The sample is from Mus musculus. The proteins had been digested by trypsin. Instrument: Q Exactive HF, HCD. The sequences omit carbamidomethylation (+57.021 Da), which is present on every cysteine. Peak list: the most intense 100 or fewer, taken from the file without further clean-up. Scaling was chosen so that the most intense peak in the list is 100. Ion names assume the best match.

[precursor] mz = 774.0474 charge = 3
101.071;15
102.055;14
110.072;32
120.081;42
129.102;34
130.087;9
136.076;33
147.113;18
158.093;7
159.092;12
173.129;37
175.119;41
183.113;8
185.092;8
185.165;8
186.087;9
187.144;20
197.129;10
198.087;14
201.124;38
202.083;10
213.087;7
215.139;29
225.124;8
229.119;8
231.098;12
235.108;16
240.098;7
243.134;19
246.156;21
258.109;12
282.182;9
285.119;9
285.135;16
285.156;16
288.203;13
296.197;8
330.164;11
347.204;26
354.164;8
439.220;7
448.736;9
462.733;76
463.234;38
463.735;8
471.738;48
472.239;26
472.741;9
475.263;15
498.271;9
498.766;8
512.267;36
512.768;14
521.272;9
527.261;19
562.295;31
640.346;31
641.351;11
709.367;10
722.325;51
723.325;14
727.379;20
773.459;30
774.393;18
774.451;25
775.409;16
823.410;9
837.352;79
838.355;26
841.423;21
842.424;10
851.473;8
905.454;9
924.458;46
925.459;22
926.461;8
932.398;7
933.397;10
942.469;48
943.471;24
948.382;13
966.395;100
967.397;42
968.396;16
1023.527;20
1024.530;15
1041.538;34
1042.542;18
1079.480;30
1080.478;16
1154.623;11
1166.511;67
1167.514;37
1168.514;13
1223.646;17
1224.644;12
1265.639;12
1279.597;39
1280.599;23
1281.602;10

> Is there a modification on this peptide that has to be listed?
Modifications to report: none.

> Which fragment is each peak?
ion	m/z
y1	175.119
y2	246.156
y3	347.204
y4	475.263
y5	562.295
y6	722.325
y7	837.352
y8	966.395
y9	1079.480
y10	1166.511
y11	1279.597
b2	285.135
b4	527.261
b5	640.346
b6	727.379
b7	841.423
b8	942.469
b8^2	471.738
b9	1041.538
b9^2	521.272
b10	1154.623
y1-NH3	158.093
y8-H2O	948.382
b6-H2O	709.367
b7-H2O	823.410
b8-H2O	924.458
b8-H2O^2	462.733
b9-H2O	1023.527
b9-H2O^2	512.267
b11-H2O	1223.646
int(LS-CO)	173.129
int(LS-H2O)	183.113
int(LS)	201.124
int(SN)	202.083
int(LE-CO)	215.139
int(LE-H2O)	225.124
int(LE)	243.134
int(ELS)	330.164
imm(Q)	101.071
imm(E)	102.055
imm(H)	110.072
imm(F)	120.081
b8-H2O^2 iso1	463.234
b8-H2O^2 iso2	463.735
b8^2 iso1	472.239
b8^2 iso2	472.741
b9-H2O^2 iso1	512.768
b5 iso1	641.351
y6 iso1	723.325
y7 iso1	838.355
b7 iso1	842.424
b8-H2O iso1	925.459
b8-H2O iso2	926.461
b8 iso1	943.471
y8 iso1	967.397
y8 iso2	968.396
b9-H2O iso1	1024.530
b9 iso1	1042.542
y9 iso1	1080.478
y10 iso1	1167.514
y10 iso2	1168.514
b11-H2O iso1	1224.644
y11 iso1	1280.599
y11 iso2	1281.602

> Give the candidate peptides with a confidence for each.
HFLELSNTVLSLEDCSQTAR
Certainty: very high
Could also be: -

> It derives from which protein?
Interferon-induced very large GTPase 1 (Gvin1, Q80SU7), residues 1219 to 1238.